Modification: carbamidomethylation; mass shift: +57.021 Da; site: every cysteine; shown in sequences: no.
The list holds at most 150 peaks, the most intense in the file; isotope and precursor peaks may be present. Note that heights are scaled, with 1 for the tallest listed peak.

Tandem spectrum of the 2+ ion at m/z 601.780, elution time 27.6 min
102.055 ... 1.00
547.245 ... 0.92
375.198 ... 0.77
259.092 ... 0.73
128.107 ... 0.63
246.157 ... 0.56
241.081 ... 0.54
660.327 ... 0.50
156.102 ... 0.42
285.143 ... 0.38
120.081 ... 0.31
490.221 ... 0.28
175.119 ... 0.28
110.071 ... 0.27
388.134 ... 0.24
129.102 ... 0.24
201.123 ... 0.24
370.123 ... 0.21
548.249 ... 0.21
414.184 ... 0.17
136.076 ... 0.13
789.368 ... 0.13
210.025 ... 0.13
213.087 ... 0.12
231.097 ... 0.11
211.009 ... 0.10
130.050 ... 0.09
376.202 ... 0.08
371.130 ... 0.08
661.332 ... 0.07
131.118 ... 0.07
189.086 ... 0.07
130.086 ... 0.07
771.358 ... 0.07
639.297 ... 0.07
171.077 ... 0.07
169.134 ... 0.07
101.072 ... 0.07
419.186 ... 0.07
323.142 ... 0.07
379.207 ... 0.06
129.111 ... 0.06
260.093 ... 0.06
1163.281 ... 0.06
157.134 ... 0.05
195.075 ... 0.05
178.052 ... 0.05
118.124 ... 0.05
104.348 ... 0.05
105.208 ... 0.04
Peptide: (ac)-IEEELGDEAR
Certainty: very high
Also possible: n/a
Modified residues: acetylation on the N-terminus
Chemical formula: C49H79N13O22
Theoretical neutral mass: 1201.5463 Da
Explained intensity: 76%
Bond coverage: 9 of 9
Organism: Homo sapiens
Residues whose order the peaks leave open: none
Matched peaks: imm(E) 102.06 | a1 128.11 | a1 M+1 129.11 | b1 156.10 | y1 175.12 | int EE-CO 231.10 | int EE-H2O 241.08 | y2 246.16 | int EE 259.09 | int EE M+1 260.09 | b2 285.14 | int EEE-H2O 370.12 | int EEE-H2O M+1 371.13 | y3 375.20 | y3 M+1 376.20 | int EEE 388.13 | b3 414.18 | y4 490.22 | y5 547.25 | y5 M+1 548.25 | y6 660.33 | y6 M+1 661.33 | y7-H2O 771.36 | y7 789.37

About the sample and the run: The specimen is from Homo sapiens. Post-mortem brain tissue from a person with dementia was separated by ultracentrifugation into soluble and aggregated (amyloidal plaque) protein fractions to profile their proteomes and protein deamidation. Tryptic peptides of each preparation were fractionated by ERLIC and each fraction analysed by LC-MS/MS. Recorded for this sample: run type: fraction series; material: post-mortem brain tissue; clinical group: dementia; fraction: ERLIC fraction 24. Peptides were generated by digestion with trypsin. The method of fragmentation was HCD.